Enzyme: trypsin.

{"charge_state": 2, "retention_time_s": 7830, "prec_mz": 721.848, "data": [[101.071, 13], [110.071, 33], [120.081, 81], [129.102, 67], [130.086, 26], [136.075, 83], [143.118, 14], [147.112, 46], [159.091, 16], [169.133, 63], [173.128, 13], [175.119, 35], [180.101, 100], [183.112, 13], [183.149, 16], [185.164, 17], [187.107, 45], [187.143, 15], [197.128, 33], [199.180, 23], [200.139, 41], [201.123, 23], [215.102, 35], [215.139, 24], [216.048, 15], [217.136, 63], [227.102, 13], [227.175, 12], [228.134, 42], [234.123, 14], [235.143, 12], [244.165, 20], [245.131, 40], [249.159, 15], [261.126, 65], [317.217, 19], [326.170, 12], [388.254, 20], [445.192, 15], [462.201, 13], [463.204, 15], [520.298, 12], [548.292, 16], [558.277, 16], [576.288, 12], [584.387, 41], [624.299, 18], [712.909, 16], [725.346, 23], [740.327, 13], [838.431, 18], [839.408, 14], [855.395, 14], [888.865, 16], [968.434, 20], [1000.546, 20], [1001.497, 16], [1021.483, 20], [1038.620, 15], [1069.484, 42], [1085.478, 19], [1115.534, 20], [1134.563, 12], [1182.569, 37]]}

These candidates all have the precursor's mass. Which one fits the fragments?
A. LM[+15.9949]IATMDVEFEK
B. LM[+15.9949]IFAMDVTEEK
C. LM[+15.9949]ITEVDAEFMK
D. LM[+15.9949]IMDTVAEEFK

C. The b and y ion matches total 4 for A, 4 for B, 6 for C and 4 for D.

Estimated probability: 99%
Identified fragments: 120.081 -> imm. F | 129.102 -> y1-H2O | 261.126 -> b2 | 147.112 -> y1 | 1069.484 -> y9 | 1182.569 -> y10 | 197.128 -> b2-CH4SO | 130.086 -> y1-NH3 | 968.434 -> y8 | 740.327 -> y6